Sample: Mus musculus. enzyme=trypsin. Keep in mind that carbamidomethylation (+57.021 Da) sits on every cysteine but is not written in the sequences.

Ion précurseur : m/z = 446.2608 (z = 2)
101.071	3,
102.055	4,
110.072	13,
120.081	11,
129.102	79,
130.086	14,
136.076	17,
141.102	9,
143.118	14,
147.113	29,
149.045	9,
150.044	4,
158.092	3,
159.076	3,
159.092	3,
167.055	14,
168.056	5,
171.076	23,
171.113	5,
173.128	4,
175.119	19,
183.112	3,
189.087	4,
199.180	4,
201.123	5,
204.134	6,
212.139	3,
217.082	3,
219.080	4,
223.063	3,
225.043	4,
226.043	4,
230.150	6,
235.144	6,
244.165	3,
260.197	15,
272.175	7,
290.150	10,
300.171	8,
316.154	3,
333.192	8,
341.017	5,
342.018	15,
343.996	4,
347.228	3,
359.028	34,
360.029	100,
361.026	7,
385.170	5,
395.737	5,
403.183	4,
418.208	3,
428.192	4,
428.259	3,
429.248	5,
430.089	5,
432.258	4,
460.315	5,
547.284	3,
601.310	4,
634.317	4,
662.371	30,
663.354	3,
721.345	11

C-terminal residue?
Lysine (K)

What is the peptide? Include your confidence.
TKSDLSLK, 99%

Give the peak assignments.
129.102 (y1-H2O), 130.086 (y1-NH3), 147.113 (y1), 212.139 (b2-H2O), 230.150 (b2), 260.197 (y2), 347.228 (y3), 395.737 (y7^2), 460.315 (y4), 662.371 (y6)

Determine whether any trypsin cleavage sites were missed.
1 (after K2).